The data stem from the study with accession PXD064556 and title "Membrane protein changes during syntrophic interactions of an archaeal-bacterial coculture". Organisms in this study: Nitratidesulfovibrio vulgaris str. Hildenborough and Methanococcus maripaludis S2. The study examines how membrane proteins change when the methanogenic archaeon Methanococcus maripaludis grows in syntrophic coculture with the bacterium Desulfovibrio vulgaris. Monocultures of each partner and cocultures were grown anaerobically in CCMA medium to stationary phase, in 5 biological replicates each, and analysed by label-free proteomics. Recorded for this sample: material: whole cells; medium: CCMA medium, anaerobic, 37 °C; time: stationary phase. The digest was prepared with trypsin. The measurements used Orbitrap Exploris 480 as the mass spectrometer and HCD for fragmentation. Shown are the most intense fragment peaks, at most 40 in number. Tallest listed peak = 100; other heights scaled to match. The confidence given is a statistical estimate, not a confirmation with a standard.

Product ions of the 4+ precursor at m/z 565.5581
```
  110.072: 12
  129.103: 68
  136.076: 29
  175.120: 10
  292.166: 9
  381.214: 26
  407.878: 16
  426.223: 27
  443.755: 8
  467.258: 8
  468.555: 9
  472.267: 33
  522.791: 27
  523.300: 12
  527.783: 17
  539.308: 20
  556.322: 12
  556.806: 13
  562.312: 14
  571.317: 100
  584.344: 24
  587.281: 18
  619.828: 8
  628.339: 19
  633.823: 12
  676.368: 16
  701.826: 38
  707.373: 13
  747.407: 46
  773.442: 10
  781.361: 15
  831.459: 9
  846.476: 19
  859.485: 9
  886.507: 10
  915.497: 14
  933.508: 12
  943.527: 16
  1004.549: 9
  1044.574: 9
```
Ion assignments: 175.120 y1 +R | 426.223 y4 +GHG | 539.308 y5 +I | 676.368 y6 +H | 886.507 y8 +PL | 443.755 y8++ | 943.527 y9 +G | 472.267 y9++ | 1044.574 y10 +T | 522.791 y10++ | 571.317 y11++ +P | 381.214 y11+++ | 628.339 y12++ +N | 707.373 y14++ +SA | 584.344 b5 | 747.407 b6 +Y | 846.476 b7 +V | 933.508 b8 +S | 467.258 b8++ | 1004.549 b9 +A | 562.312 y11-H2O++ | 619.828 y12-NH3++ | 915.497 b8-H2O | 110.072 immonium H | 136.076 immonium Y
Candidate: KVQVEYVSANPTGPLHIGHGR
Confidence: secure, 99%
Calculated monoisotopic mass: 2258.1920 Da
Explained intensity: 66%
Bond coverage: 13 of 20
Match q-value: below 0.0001
Neutral mass: 2258.203 Da
Residues the ladder does not order: K1-E5, P14-L15, G18-G20